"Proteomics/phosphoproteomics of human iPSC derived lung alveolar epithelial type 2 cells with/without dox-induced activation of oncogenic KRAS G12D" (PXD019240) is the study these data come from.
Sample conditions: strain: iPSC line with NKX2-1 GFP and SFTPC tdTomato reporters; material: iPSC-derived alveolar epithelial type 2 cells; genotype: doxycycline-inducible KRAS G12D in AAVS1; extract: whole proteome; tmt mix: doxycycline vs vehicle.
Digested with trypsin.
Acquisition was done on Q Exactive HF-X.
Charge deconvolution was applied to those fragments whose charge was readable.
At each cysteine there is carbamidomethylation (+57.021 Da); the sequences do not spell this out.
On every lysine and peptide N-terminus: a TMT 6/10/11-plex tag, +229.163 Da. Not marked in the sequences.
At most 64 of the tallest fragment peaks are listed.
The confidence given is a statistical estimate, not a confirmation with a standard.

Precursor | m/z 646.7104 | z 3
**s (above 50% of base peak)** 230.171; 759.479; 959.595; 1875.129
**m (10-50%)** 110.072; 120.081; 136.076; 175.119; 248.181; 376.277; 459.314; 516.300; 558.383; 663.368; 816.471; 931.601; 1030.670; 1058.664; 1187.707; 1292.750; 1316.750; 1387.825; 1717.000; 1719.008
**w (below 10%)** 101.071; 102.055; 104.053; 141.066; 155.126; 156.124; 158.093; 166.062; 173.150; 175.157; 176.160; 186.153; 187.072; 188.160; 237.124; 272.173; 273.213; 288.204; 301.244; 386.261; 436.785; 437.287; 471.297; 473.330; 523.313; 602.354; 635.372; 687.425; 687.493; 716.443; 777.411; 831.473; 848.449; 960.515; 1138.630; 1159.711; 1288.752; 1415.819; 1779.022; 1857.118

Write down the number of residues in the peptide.
Length: 11 residues.

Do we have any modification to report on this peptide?
Yes. What should be reported: oxidation on M10.

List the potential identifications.
- KGDLSVEEVM(ox)K (0.99)

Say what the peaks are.
102.06 = imm(E) | 104.05 = imm(M) | 230.17 = tag ion | 376.28 = y1 | 436.79 = b4(2+) | 437.29 = b4(2+)+i | 459.31 = y2-CH4SO | 471.30 = b5-H2O(2+) | 523.31 = y2 | 558.38 = y3-CH4SO | 687.43 = y4-CH4SO | 759.48 = b3 | 816.47 = y5-CH4SO | 931.60 = a5 | 959.60 = b5 | 1030.67 = a6 | 1058.66 = b6 | 1159.71 = a7 | 1187.71 = b7 | 1288.75 = a8 | 1316.75 = b8 | 1387.83 = a9 | 1415.82 = b9

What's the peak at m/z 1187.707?
The ion at m/z 1187.707 is b7, corresponding to the first 7 residues (KGDLSVE), charge 1+.